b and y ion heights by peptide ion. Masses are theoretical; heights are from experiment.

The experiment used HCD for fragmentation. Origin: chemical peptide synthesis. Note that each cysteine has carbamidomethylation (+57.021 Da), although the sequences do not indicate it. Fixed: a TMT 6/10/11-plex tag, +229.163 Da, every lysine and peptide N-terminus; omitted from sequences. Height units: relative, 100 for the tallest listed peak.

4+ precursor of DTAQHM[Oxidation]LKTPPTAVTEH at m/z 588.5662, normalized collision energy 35
156.077	100	y1
285.119	6	y2
345.197	15	b1
386.167	11	y3
391.703	32	b5(2+)
426.217	10	y8(2+)
465.221	15	b6(2+)
467.264	8	b8(3+)
485.235	4	y4
500.946	9	b9(3+)
517.282	17	b3
521.763	3	b7(2+)
556.273	6	y5
599.331	8	b12(3+)
623.010	10	b13(3+)
645.341	46	b4
655.369	4	y10(2+)
657.320	4	y6
700.392	4	b8(2+)
711.911	8	y11(2+)
732.729	4	b16(3+)
750.916	8	b9(2+)
754.373	13	y7
782.399	4	b5
851.426	13	y8

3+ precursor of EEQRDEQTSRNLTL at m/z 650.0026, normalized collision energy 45
132.102	28	y1
233.150	43	y2
359.213	86	b1
386.711	21	b4(2+)
444.225	56	b5(2+)
488.255	100	b2
508.746	45	b6(2+)
572.775	32	b7(2+)
616.314	33	b3
623.299	15	b8(2+)
666.815	21	b9(2+)
703.410	16	y6
730.876	11	y12(2+)
744.866	3	b10(2+)
795.398	3	y13(2+)
804.457	15	y7
887.442	6	b5
932.516	13	y8
1016.485	3	b6
1061.559	10	y9
1176.585	7	y10
1332.623	3	b9

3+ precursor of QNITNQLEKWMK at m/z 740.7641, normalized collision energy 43
358.229	78	b1
376.276	88	y1
472.272	100	b2
507.316	45	y2
525.830	16	y4(2+)
585.356	38	b3
590.352	6	y5(2+)
646.894	5	y6(2+)
686.403	20	b4
693.396	34	y3
764.448	8	b9(2+)
767.944	3	y8(2+)
800.446	24	b5
818.468	9	y9(2+)
857.488	3	b10(2+)
875.010	2	y10(2+)
928.505	19	b6
932.032	3	y11(2+)
1041.589	8	b7
1050.653	9	y4
1170.632	11	b8
1179.696	4	y5
1292.780	4	y6

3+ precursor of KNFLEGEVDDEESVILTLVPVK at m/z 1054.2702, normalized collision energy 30
286.702	2	y3(2+)
376.276	11	y1
475.344	2	y2
545.837	3	b5(2+)
572.397	100	y3
638.869	5	b7(2+)
671.465	36	y4
688.403	4	b8(2+)
745.916	11	b9(2+)
784.549	14	y5
803.430	15	b10(2+)
867.951	9	b11(2+)
885.597	24	y6
932.472	19	b12(2+)
975.988	37	b13(2+)
998.681	19	y7
1025.523	50	b14(2+)
1082.065	59	b15(2+)
1090.666	3	b5
1111.765	12	y8
1138.607	29	b16(2+)
1189.131	16	b17(2+)
1210.834	2	y9
1245.673	4	b18(2+)
1276.730	2	b7
1295.207	5	b19(2+)
1297.866	2	y10
1375.799	1	b8
1490.826	1	b9

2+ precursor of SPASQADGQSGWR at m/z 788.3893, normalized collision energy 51
175.119	100	y1
317.202	92	b1
361.198	11	y2
414.255	6	b2
418.220	14	y3
485.292	41	b3
505.252	13	y4
572.324	27	b4
633.310	4	y5
690.332	74	y6
700.383	17	b5
771.420	4	b6
805.359	4	y7
876.396	4	y8
886.447	7	b7
943.468	2	b8
1091.486	2	y10
1162.524	2	y11

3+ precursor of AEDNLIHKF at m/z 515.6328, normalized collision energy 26
330.705	53	y3(2+)
387.247	8	y4(2+)
430.250	4	b2
443.789	2	y5(2+)
500.811	18	y6(2+)
511.777	29	b7(2+)
523.344	49	y2
545.277	20	b3
659.320	56	b4
660.403	100	y3
772.404	93	b5
885.488	56	b6

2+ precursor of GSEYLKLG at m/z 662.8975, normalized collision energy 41
287.192	21	b1
374.224	18	b2
503.266	95	b3
546.381	36	y3
568.839	31	b6(2+)
625.381	9	b7(2+)
659.465	23	y4
666.330	100	b4
779.414	59	b5
822.529	17	y5
951.571	13	y6
1038.603	6	y7

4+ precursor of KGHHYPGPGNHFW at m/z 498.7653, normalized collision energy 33
205.097	7	y1
306.861	18	b4(3+)
322.728	1	b2(2+)
352.166	8	y2
361.215	8	b5(3+)
379.174	7	y6(2+)
391.258	66	b3(2+)
412.573	4	b7(3+)
456.212	16	y8(2+)
459.787	100	b4(2+)
463.931	2	b9(3+)
489.224	3	y3
501.946	12	b10(3+)
541.319	35	b5(2+)
547.632	3	b11(3+)
618.356	5	b7(2+)
644.450	1	b2
660.289	2	y5
752.415	8	b10(2+)
757.342	7	y6
781.508	4	b3
814.363	7	y7
911.416	14	y8

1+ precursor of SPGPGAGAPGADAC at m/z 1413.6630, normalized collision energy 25
317.202	8	b1
471.276	5	b3
590.224	23	y6
625.351	4	b5
661.261	3	y7
696.388	19	b6
753.409	11	b7
824.446	80	b8
921.499	3	b9
943.394	11	y11
978.521	3	b10
1000.415	5	y12
1049.558	7	b11
1097.468	100	y13
1164.585	32	b12
1235.622	11	b13